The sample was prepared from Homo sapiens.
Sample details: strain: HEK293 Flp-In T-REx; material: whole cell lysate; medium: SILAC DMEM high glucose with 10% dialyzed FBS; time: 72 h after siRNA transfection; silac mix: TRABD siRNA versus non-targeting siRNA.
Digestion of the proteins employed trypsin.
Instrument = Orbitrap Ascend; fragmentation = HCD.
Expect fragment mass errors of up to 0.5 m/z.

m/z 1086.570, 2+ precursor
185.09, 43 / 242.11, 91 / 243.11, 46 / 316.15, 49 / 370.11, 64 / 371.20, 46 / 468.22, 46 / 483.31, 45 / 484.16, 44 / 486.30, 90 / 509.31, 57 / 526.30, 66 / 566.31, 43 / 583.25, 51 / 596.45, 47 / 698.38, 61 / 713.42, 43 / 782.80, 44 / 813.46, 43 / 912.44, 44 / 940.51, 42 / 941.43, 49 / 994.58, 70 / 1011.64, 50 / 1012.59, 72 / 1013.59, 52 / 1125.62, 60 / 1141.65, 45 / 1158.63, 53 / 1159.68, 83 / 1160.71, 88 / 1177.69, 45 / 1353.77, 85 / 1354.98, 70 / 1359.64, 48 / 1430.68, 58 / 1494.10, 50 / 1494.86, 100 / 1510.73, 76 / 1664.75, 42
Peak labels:
185.09: y1 or b2
468.22: y4-H2O
486.30: y4
698.38: y6
813.46: y7
912.44: y8
941.43: b9
994.58: y18++ or b10-H2O
1012.59: b10
1013.59: b10 isotope
1160.71: y10
1359.64: b13
1664.75: y15
Sequence: LAPILC[+57.0215]DGTATFVDLVPGFR[+10.0083]
Confidence: probable
Other contenders: none in contention
Modified residues: carbamidomethylation on C6 and a heavy SILAC label on R20
Chemical formula: C93[13C]6H156N20[15N]4O28S
Intensity explained: 33%
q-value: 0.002
Organism: Homo sapiens
Neutral mass: 2171.125 Da
Residues the ladder does not order: L1-L5, C6-T9, T11-F12, L15-V16, P17-R20